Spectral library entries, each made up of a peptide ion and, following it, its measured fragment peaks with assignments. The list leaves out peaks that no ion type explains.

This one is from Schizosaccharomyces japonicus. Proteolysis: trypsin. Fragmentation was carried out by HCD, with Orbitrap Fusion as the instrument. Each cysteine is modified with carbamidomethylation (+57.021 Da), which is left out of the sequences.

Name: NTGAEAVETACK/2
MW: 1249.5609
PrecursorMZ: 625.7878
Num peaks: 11
188.103 349 a2
216.097 279 b2
273.116 205 b3
307.143 277 y2
479.224 278 y4
608.273 659 y5
707.344 654 y6
778.375 774 y7
907.429 520 y8
978.459 343 y9
1035.479 999 y10
Assignment confidence: secure, 99%

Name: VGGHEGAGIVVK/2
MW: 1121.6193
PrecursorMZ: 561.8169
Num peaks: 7
246.183 308 y2
455.262 743 y9++
512.284 797 y11++
643.418 569 y7
772.459 472 y8
778.387 930 b9
877.453 999 b10
Assignment confidence: secure, 99%